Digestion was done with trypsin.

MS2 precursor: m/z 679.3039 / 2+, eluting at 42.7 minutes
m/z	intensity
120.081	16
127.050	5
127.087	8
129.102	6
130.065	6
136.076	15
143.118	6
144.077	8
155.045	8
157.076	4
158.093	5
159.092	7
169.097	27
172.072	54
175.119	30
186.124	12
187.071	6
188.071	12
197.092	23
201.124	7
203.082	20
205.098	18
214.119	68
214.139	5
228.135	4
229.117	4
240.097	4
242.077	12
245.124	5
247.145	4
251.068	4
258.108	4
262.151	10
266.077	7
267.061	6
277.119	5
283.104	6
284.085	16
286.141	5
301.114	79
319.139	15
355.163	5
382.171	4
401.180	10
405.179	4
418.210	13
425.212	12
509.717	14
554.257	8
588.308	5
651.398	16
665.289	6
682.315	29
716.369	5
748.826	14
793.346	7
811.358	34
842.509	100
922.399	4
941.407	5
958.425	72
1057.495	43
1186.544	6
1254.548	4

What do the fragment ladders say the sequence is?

The uncharged mass of the precursor at m/z 679.3039 (2+) is 1356.593 Da.

y series, C-terminal end first, starting from the mass of water plus a proton (19.018):
y1 175.119: +156.101 = R
y2 262.151: +87.032 = S
y3 425.212: +163.061 = Y
y4 554.257: +129.045 = E
y5 682.315: +128.058 = Q
y6 811.358: +129.043 = E
y7 958.425: +147.067 = F
y8 1057.495: +99.070 = V
y9 1186.544: +129.049 = E
Delta (MH+ - last y): 171.06 = a gap that could be G + N

Take a proton (1.007) as the start and read the b series from the N-terminus:
b2 172.072: +171.065 = a gap that could be G + N
b3 301.114: +129.042 = E

Partial sequence: (171.065 Da)EVFEQEYSR.

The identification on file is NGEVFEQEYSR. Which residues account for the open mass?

NG weighs 171.064, for the gap of 171.065.
Its calculated mass is 1356.595 Da, and the precursor gives 1356.593.

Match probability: 99%
Interpreted peaks: 120.081 -> imm. F, 136.076 -> imm. Y, 144.077 -> a2, 155.045 -> b2-NH3, 158.093 -> y1-NH3, 172.072 -> b2, 175.119 -> y1, 187.071 -> GE internal, 201.124 -> EV-CO internal, 229.117 -> EV internal, 240.097 -> EQ-H2O internal, 245.124 -> y2-NH3, 247.145 -> VF internal, 258.108 -> EQ internal, 262.151 -> y2, 277.119 -> FE internal, 283.104 -> b3-H2O, 284.085 -> b3-NH3, 286.141 -> GEV internal, 301.114 -> b3, 382.171 -> b4-H2O, 405.179 -> FEQ internal, 425.212 -> y3, 554.257 -> y4, 665.289 -> y5-NH3, 682.315 -> y5, 793.346 -> y6-H2O, 811.358 -> y6, 941.407 -> y7-NH3, 958.425 -> y7, 1057.495 -> y8, 1186.544 -> y9